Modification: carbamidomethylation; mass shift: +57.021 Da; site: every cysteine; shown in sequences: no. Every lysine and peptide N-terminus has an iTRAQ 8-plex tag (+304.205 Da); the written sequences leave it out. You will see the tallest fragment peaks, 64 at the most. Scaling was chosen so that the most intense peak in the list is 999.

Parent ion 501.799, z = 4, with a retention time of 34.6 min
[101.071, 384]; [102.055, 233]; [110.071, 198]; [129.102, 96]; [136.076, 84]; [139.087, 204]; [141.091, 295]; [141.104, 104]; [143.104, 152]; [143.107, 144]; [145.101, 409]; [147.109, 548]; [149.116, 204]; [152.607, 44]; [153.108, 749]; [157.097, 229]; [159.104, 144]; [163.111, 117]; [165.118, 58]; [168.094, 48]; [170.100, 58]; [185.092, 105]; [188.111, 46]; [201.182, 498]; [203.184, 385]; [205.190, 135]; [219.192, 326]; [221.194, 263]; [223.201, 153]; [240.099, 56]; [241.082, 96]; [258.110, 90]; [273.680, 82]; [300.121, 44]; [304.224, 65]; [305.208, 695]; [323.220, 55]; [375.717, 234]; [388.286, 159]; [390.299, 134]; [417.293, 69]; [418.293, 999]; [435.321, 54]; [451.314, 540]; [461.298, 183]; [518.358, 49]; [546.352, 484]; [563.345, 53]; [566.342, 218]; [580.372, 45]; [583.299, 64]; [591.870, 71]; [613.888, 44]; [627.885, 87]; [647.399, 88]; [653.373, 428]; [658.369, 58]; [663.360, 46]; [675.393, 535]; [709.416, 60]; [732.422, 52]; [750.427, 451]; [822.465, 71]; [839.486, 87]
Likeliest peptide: IQEFKPSDK
Estimated confidence: confident
Modifications: only the fixed ones; Intensity explained: 45%
Annotation:
m/z 418.293: b1
m/z 305.208: cleaved tag
m/z 451.314: y1
m/z 675.393: b3
m/z 546.352: b2
m/z 750.427: y4
m/z 653.373: y3
m/z 101.071: immonium Q
m/z 375.717: y4^2+
m/z 102.055: immonium E
m/z 566.342: y2
m/z 390.299: a1
m/z 647.399: a3
m/z 627.885: b5^2+
m/z 591.870: y5^2+
m/z 822.465: b4
m/z 709.416: internal-EFK
m/z 658.369: b3-NH3
m/z 732.422: y4-H2O
m/z 518.358: a2

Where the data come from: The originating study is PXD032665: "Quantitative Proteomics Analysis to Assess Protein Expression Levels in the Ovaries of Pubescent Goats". Species: Capra hircus. Experimental condition: strain: Anhui white goat; material: ovary; itraq mix: prepubertal and pubertal ovaries. Digestion protease: trypsin. The instrument in this experiment was Q Exactive HF.